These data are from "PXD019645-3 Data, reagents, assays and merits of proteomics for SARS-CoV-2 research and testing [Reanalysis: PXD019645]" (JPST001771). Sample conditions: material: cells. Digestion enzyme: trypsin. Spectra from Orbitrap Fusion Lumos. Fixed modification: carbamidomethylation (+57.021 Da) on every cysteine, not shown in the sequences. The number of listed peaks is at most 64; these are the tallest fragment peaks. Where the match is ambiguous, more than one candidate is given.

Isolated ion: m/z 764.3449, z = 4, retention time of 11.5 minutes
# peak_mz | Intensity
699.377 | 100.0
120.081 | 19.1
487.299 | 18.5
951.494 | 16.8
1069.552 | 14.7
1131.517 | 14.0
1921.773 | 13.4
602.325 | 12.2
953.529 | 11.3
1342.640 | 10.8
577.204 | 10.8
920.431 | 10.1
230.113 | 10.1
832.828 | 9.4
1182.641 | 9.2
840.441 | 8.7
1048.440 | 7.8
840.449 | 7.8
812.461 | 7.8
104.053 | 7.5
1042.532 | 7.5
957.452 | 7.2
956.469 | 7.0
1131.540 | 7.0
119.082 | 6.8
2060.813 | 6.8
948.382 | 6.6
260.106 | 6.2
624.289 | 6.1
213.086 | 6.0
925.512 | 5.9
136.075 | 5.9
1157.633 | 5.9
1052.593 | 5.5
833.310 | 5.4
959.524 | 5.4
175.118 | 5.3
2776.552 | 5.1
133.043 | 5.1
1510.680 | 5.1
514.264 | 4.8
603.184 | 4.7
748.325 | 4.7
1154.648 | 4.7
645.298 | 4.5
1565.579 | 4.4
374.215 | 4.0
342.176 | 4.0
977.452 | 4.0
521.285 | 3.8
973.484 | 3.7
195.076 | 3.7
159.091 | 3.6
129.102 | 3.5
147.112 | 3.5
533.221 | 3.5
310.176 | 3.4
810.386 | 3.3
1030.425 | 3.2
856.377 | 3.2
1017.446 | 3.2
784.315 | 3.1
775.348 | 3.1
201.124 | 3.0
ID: GAMMGCSNPHPHCQVWASSFLPDIAQR (probable, 90%)
Mods: only the fixed ones | Formula: C130H196N40O38S4 | Calculated mass: 3053.3517 Da | Explained intensity: 43% | Bond coverage: 11 of 26 | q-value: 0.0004 | Precursor neutral mass: 3053.350 Da
Peaks accounted for:
175.12,y1
374.22,y3
487.30,y4
602.33,y5
699.38,y6
812.46,y7
959.52,y8
260.11,b3
1565.58,b14
832.83,b15^2+
1921.77,b17
213.09,int. PD
104.05,immonium M
120.08,immonium F
133.04,immonium C(cam)
159.09,immonium W